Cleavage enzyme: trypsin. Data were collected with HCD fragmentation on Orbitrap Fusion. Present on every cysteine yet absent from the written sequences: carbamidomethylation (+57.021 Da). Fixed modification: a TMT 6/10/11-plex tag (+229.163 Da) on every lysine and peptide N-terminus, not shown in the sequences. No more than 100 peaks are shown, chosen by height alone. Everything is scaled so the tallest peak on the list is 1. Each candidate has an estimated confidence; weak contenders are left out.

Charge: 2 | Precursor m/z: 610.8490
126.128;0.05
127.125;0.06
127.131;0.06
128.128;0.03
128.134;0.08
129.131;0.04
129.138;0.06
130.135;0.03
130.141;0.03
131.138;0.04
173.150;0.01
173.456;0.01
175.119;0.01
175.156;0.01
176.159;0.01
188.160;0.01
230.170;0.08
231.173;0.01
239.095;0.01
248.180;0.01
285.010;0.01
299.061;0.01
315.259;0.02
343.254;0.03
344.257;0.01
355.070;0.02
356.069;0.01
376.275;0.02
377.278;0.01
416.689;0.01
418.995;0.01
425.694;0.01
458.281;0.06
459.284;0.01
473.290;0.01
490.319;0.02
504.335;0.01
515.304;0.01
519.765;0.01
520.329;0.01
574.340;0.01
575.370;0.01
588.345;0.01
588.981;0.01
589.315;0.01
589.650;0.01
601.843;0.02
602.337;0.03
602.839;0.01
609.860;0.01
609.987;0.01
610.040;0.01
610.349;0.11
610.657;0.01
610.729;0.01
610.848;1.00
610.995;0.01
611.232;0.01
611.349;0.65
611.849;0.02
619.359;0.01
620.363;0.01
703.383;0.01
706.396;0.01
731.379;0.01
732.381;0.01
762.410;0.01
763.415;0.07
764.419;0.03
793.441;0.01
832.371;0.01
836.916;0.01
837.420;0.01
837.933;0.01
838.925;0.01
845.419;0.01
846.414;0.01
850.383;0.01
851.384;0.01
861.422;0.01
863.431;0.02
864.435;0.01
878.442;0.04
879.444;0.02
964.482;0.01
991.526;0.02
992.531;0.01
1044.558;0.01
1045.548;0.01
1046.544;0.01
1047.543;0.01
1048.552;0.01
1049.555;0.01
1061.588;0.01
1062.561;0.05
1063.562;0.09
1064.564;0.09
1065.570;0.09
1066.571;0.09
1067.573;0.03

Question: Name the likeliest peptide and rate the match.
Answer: {"IDGSENK": "99%"}

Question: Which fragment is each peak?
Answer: 126.128 reporter, 127.125 reporter, 127.131 reporter, 128.128 reporter, 128.134 reporter, 129.131 reporter, 129.138 reporter, 130.135 reporter, 130.141 reporter, 131.138 reporter, 230.170 intact tag, 231.173 intact tag iso1, 315.259 a1, 343.254 b1, 344.257 b1 iso1, 376.275 y1, 377.278 y1 iso1, 458.281 b2, 459.284 b2 iso1, 473.290 y2-NH3, 490.319 y2, 515.304 b3, 574.340 a4, 601.843 precursor-H2O^2, 602.337 b4, 610.848 precursor^2, 611.349 precursor^2 iso1, 611.849 precursor^2 iso2, 619.359 y3, 620.363 y3 iso1, 703.383 a5, 706.396 y4, 731.379 b5, 732.381 b5 iso1, 763.415 y5, 764.419 y5 iso1, 845.419 b6, 861.422 y6-NH3, 878.442 y6, 879.444 y6 iso1

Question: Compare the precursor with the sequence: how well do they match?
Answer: The error is +1.7 ppm relative to the theoretical m/z of 610.8480.

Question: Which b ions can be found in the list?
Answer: b1, b2, b3, b4, b5 and b6.

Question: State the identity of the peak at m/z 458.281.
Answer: m/z 458.281 is assigned as b2, that is, the first 2 residues (ID), charge 1+.

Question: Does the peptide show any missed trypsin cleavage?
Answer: No.